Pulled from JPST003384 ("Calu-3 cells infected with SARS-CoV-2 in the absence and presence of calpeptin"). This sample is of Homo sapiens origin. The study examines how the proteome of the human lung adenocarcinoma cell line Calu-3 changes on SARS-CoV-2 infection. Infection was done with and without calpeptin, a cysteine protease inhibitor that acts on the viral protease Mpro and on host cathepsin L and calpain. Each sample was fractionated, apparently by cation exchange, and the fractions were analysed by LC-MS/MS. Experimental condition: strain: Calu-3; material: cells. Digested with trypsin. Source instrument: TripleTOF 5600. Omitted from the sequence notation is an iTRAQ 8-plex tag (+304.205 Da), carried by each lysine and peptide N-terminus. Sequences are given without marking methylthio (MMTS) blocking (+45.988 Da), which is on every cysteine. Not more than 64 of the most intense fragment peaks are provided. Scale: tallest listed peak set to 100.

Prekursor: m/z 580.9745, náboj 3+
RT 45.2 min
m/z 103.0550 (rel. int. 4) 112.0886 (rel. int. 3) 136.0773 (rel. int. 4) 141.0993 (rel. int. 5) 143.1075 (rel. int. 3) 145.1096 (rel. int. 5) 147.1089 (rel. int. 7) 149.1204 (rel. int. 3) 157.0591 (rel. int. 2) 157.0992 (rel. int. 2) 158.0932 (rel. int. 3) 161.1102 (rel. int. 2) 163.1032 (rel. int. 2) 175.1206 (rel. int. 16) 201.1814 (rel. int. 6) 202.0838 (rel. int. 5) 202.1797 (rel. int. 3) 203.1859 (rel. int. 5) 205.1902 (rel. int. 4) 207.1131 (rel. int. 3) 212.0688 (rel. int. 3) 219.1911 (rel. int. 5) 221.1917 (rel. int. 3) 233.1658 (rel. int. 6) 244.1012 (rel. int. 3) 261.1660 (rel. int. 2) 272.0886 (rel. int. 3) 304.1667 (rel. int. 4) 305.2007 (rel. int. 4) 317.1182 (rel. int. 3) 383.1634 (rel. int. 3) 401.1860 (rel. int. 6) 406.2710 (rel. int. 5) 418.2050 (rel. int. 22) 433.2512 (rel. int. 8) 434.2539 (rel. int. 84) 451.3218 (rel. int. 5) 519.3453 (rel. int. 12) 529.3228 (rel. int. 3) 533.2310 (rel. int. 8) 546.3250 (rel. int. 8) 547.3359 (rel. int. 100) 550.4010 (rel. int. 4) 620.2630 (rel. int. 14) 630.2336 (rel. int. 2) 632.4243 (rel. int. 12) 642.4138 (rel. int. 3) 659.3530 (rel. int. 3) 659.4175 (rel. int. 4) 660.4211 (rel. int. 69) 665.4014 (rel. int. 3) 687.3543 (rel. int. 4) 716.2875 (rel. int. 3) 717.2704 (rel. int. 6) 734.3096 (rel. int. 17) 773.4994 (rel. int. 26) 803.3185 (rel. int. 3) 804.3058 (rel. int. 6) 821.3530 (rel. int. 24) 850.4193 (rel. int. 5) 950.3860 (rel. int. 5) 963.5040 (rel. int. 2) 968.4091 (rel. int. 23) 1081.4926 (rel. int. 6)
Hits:
1) ELILFSNSDNER: 0.99
Molecular formula: C68[13C]7H121N20[15N]O26; Calculated mass: 1739.8997 Da; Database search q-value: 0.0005; Order not shown by the fragments: none
Fragment annotation: 112.0886 [Imm-R-NH3], 158.0932 [y1-NH3], 175.1206 [y1], 202.0838 [int. SN], 304.1667 [y2], 418.2050 [y3], 434.2539 [b1], 519.3453 [a2], 529.3228 [b2-H2O], 533.2310 [y4], 547.3359 [b2], 620.2630 [y5], 632.4243 [a3], 642.4138 [b3-H2O], 660.4211 [b3], 716.2875 [y6-H2O], 717.2704 [y6-NH3], 734.3096 [y6], 773.4994 [b4], 803.3185 [y7-H2O], 804.3058 [y7-NH3], 821.3530 [y7], 950.3860 [y8-H2O], 968.4091 [y8], 1081.4926 [y9]